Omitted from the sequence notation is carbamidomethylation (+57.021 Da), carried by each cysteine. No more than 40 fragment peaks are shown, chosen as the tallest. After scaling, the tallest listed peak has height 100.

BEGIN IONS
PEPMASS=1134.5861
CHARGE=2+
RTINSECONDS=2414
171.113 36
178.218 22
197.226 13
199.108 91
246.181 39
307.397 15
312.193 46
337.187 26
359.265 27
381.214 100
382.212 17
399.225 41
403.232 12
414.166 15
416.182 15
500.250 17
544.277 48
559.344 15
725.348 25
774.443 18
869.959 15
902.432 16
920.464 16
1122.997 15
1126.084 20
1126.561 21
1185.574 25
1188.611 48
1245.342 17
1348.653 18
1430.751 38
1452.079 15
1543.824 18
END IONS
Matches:
* [Delta:H(2)C(2)]-TAISYYLNKGDEINTAEIVK, probability 90%
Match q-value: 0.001; Organism: Flavobacterium johnsoniae; Order not shown by the fragments: T1-A2, N8-K9, G10-I13, N14-T15, A16-E17, V19-K20
Peak labels: 171.11 [a2]; 199.11 [b2]; 246.18 [y2]; 312.19 [b3]; 359.27 [y3]; 381.21 [b4-H2O]; 399.23 [b4]; 414.17 [int SYY]; 544.28 [b5-H2O]; 559.34 [y5]; 725.35 [b6]; 774.44 [y7]; 1126.08 [prec-NH3++]; 1188.61 [y11]; 1430.75 [y13]; 1543.82 [y14]

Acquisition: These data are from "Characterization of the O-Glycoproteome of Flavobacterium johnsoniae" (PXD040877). The sample was obtained from Flavobacterium johnsoniae UW101. Conditions of this sample: strain: UW101; extract: SDS-PAGE gel bands, trypsin digest. Protease used: trypsin. Acquired on Orbitrap Fusion Lumos.